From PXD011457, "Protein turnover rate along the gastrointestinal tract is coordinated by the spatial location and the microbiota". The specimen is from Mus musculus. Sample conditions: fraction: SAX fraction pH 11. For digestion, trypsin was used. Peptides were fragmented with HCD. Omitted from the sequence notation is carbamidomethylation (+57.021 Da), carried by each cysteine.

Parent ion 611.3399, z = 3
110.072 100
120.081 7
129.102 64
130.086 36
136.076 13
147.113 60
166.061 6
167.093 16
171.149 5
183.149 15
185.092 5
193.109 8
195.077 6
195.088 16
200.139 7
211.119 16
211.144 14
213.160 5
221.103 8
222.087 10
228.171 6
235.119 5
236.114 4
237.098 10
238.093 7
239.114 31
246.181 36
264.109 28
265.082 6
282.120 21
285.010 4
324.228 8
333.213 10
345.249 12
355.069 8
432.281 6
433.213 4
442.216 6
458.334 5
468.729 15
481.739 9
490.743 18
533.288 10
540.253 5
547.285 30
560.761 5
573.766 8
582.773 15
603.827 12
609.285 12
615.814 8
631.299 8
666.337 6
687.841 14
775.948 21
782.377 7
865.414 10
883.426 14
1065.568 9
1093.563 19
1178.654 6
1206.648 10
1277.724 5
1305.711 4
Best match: (carb)-THPGNRDLETPIIVVK
Match probability: 35%
Also possible: none
Ions assigned:
110.072 100 imm H
120.081 7 ?
129.102 64 y1-18
130.086 36 y1-17
136.076 13 ?
147.113 60 y1
166.061 6 ?
167.093 16 ?
171.149 5 ?
183.149 15 ?
185.092 5 ?
193.109 8 ?
195.077 6 ?
195.088 16 ?
200.139 7 ?
211.119 16 ?
211.144 14 ?
213.160 5 ?
221.103 8 ?
222.087 10 ?
228.171 6 y2-18
235.119 5 ?
236.114 4 ?
237.098 10 ?
238.093 7 ?
239.114 31 ?
246.181 36 y2
264.109 28 b2-18
265.082 6 ?
282.120 21 b2
285.010 4 ?
324.228 8 internal-PII
333.213 10 ?
345.249 12 y3
355.069 8 ?
432.281 6 ?
433.213 4 ?
442.216 6 ?
458.334 5 y4
468.729 15 ?
481.739 9 ?
490.743 18 ?
533.288 10 ?
540.253 5 internal-PGNRD
547.285 30 ?
560.761 5 ?
573.766 8 b10-18^2+
582.773 15 b10^2+
603.827 12 ?
609.285 12 ?
615.814 8 ?
631.299 8 b11^2+
666.337 6 ?
687.841 14 b12^2+
775.948 21 y14^2+
782.377 7 ?
865.414 10 ?
883.426 14 ?
1065.568 9 ?
1093.563 19 ?
1178.654 6 ?
1206.648 10 ?
1277.724 5 ?
1305.711 4 ?